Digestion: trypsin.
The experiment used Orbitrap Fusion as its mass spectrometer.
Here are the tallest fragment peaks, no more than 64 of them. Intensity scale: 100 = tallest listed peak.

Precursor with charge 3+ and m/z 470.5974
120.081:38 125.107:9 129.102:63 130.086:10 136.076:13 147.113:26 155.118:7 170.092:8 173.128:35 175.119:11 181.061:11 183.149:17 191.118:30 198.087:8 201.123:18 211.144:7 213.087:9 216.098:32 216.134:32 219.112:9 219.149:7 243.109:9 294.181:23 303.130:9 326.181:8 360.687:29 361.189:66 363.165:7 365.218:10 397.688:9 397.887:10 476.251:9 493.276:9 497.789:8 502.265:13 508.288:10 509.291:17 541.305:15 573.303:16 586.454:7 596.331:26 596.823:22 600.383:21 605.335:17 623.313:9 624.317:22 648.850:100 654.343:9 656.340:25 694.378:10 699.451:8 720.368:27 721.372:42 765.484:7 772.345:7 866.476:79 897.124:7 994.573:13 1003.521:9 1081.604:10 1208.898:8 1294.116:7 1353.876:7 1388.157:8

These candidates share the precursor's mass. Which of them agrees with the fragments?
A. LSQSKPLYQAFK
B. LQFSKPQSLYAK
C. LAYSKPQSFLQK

LSQSKPLYQAFK, option A. For the b and y ions, the match counts are 13 for A, 4 for B and 2 for C.

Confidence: near certain
Interpreted peaks: 120.081 (imm. F), 129.102 (y1-H2O), 130.086 (y1-NH3), 136.076 (imm. Y), 147.113 (y1), 173.128 (a2), 183.149 (internal PL-CO), 191.118 (internal AF-CO), 198.087 (internal SQ-H2O), 201.123 (b2), 211.144 (internal PL), 216.098 (internal SQ), 216.134 (internal SK), 219.112 (internal AF), 294.181 (y2), 303.130 (internal SQS), 363.165 (internal YQA), 365.218 (y3), 476.251 (y4-NH3), 493.276 (y4), 497.789 (y8++), 502.265 (internal PLYQ), 541.305 (y9++), 573.303 (internal PLYQA), 596.331 (y10-H2O++), 596.823 (y10-NH3++), 605.335 (y10++), 648.850 (y11++), 656.340 (y5), 720.368 (internal PLYQAF), 866.476 (y7), 994.573 (y8), 1081.604 (y9)